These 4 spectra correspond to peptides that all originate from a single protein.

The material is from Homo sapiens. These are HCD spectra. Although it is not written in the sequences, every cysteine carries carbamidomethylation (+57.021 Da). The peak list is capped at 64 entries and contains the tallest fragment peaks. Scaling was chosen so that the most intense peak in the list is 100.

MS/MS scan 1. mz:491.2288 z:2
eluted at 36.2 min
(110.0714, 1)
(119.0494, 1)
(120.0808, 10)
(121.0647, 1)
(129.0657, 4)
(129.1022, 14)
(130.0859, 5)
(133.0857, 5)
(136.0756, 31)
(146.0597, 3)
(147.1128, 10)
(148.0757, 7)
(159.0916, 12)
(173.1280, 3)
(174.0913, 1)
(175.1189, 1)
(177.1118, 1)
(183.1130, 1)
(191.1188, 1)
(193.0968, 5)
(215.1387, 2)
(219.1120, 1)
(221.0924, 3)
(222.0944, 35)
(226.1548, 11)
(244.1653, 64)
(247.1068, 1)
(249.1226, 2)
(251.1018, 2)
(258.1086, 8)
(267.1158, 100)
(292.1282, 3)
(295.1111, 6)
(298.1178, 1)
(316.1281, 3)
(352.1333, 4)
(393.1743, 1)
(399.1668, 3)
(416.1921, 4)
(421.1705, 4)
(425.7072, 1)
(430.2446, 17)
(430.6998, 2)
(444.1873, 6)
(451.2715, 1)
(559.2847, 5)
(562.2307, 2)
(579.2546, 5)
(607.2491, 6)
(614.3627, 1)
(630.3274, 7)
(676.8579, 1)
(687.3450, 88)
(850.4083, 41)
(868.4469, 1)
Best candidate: MYGAEWPK
ID confidence: secure, 99%
Annotated peaks: a2 = 267.12, y6 = 687.35, y2 = 244.17, y7 = 850.41, Y immonium = 136.08, y3 = 430.24, y1-18 = 129.10, W immonium = 159.09, y2-18 = 226.15, y1 = 147.11, int. GAE = 258.11, y5 = 630.33, int. GAEW = 444.19, b2 = 295.11, y4 = 559.28, y1-17 = 130.09, int. YG-28 = 193.10, int. GA = 129.07, int. YGAE = 421.17, b3 = 352.13, int. EW = 316.13, int. YG = 221.09, int. YGA = 292.13, y7^2 = 425.71, int. EW-18 = 298.12

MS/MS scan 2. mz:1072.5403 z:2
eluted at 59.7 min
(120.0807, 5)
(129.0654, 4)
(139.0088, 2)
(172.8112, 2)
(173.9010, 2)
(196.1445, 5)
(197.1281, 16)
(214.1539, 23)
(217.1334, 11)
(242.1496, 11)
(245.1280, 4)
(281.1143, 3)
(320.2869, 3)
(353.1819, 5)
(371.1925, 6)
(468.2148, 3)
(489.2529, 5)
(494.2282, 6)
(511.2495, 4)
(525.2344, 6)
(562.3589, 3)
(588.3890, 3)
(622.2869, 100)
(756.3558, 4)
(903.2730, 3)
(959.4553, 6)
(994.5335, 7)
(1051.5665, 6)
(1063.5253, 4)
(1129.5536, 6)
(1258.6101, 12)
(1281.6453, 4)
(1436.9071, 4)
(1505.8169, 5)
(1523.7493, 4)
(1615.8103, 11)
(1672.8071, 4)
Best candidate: QIETGPFLEAVSHLPPFFD
ID confidence: secure, 99%
Annotated peaks: y5 = 622.29, a2 = 214.15, y11 = 1258.61, b2 = 242.15, int. PF-28 = 217.13, y14 = 1615.81, b3 = 371.19, y8 = 959.46, y4 = 525.23, b3-18 = 353.18, int. PPFF = 489.25, F immonium = 120.08, b7-17 = 756.36, int. PF = 245.13, precursor-18^2 = 1063.53, b5-18 = 511.25, y2 = 281.11

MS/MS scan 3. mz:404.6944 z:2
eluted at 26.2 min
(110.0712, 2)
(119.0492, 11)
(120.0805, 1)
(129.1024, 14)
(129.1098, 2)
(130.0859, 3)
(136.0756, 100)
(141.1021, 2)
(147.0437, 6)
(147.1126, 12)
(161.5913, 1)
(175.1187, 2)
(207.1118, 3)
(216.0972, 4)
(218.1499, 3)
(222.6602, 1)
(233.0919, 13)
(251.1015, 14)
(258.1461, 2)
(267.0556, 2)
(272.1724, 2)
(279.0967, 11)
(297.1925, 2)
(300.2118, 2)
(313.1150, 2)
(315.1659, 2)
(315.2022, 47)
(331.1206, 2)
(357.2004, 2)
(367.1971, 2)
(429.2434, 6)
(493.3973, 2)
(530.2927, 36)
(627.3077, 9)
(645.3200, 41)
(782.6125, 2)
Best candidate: YDTNPAK
ID confidence: secure, 99%
Annotated peaks: Y immonium = 136.08, y3 = 315.20, y6 = 645.32, y5 = 530.29, y1-18 = 129.10, a2 = 251.10, y1 = 147.11, b2 = 279.10, y6-18 = 627.31, y4 = 429.24, int. TN = 216.10, y2 = 218.15, y1-17 = 130.09, y3-18 = 297.19

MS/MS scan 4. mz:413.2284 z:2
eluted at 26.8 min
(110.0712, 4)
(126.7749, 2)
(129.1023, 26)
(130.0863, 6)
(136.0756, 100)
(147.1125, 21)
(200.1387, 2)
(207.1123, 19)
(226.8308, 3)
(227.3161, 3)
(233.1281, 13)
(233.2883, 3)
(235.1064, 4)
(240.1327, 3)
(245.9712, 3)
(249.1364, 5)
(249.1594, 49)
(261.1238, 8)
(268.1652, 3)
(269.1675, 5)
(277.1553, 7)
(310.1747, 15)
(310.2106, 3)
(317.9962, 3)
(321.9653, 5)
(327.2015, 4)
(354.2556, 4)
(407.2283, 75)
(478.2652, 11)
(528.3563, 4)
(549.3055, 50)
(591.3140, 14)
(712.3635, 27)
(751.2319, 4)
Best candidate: LYAAPYK
ID confidence: secure, 99%
Annotated peaks: Y immonium = 136.08, y3 = 407.23, y5 = 549.31, a2 = 249.16, y6 = 712.36, y1-18 = 129.10, y1 = 147.11, int. YA-28 = 207.11, y2 = 310.17, int. PY-28 = 233.13, y4 = 478.27, int. PY = 261.12, b2 = 277.16, y1-17 = 130.09, int. YA = 235.11, int. AAP = 240.13

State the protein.
Glycolipid transfer protein (GLTP, Q9NZD2).

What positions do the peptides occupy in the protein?
QIETGPFLEAVSHLPPFFD (17-35), YDTNPAK (60-66), MYGAEWPK (80-87), LYAAPYK (152-158).

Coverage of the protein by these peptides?
The sequence coverage is 41 of 209 residues, equal to 20%.